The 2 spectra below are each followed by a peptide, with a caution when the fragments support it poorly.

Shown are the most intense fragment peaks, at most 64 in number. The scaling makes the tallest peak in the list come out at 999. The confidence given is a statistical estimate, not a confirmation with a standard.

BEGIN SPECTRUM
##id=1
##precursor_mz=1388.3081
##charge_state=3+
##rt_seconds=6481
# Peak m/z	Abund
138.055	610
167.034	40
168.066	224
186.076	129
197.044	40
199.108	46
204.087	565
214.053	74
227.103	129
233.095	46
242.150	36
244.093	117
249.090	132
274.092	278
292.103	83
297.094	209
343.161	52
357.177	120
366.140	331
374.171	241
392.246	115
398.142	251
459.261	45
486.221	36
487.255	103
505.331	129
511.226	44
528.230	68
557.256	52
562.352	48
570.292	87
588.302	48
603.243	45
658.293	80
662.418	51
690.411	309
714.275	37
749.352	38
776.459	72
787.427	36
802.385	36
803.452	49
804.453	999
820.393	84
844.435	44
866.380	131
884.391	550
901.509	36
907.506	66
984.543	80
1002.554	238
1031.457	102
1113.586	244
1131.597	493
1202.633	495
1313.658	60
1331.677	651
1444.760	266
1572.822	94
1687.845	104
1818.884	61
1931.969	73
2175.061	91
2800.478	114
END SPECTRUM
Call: [+304.2071]-SLGQNPTEAELQDMINEVDADGNGTIDFPEFLTMM[+15.9949]
Assignment confidence: likely, 75%
Close rivals: [+304.2071]-SLGQNPTEAELQDMINEVDADGNGTIDFPEFLTM[+15.9949]M (long shot, 20%)
The fragments leave the site open.
What each peak is (first sequence):
mz,ion
804.453,b5
1331.677,b10
884.391,y7
1202.633,b9
1131.597,b8
690.411,b4
1444.760,b11
398.142,y3
1113.586,b8-H2O
374.171,int. FPE
1002.554,b7
297.094,y2
866.380,y7-H2O
227.103,int. PE
505.331,b2
357.177,int. LQD
244.093,int. QD
392.246,b1
1687.845,b13
487.255,int. PEFL
1031.457,y8
1572.822,b12
2175.061,b17
820.393,y7-CH4SO
658.293,y5
984.543,b7-H2O
1931.969,b15
776.459,a5
528.230,int. PTEAE
1818.884,b14
1313.658,b10-H2O
343.161,int. NEV
662.418,a4
588.302,int. PEFLT
562.352,b3
199.108,int. PT
233.095,y2-CH4SO
511.226,y4
787.427,b5-NH3
486.221,int. ELQD
901.509,b6
242.150,int. LQ

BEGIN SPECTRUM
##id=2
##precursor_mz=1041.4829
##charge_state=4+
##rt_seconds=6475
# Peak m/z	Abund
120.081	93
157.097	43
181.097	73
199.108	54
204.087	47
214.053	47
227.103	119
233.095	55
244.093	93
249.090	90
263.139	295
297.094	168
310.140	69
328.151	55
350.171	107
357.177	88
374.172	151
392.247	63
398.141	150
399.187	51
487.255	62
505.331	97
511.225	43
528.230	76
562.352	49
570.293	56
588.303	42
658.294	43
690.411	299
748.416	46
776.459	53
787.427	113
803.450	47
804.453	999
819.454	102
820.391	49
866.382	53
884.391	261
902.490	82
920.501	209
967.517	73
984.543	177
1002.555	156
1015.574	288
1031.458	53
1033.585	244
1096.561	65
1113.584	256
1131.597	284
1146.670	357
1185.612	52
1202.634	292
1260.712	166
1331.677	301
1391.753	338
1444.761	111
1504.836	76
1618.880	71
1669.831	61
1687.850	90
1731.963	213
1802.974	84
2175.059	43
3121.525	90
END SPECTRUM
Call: [+304.2071]-SLGQNPTEAELQDMINEVDADGNGTIDFPEFLTM[+15.9949]M
Assignment confidence: likely, 65%
Close rivals: [+304.2071]-SLGQNPTEAELQDMINEVDADGNGTIDFPEFLTMM[+15.9949] (long shot, 35%)
The fragments leave the site open.
What each peak is (first sequence):
mz,ion
804.453,b5
1331.677,b10
690.411,b4
1202.634,b9
1131.597,b8
884.391,y7
1113.584,b8-H2O
984.543,b7-H2O
297.094,y2
1002.555,b7
374.172,int. FPE
398.141,y3
227.103,int. PE
787.427,b5-NH3
1444.761,b11
505.331,b2
120.081,Imm-F
244.093,int. QD
1687.850,b13
249.090,int. TM[+15.9949]
357.177,int. LQD
528.230,int. PTEAE
181.097,int. PT-H2O
310.140,int. PTE-H2O
392.247,b1
487.255,int. PEFL
1669.831,b13-H2O
328.151,int. PTE
233.095,y2-CH4SO
199.108,int. PT
776.459,a5
866.382,y7-H2O
1031.458,y8
1185.612,b9-NH3
399.187,int. PTEA
820.391,y7-CH4SO
562.352,b3
511.225,y4
2175.059,b17
658.294,y5
588.303,int. PEFLT

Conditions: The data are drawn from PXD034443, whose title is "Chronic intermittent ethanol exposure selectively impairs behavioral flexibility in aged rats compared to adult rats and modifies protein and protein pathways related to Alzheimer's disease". In terms of species, the sample is from Rattus norvegicus. The sample: material: hippocampus; time: young adult (8 weeks old at start); tmt mix: ethanol gavage and water gavage rats; fraction: 16. Protease used: trypsin. Data acquired on Q Exactive HF.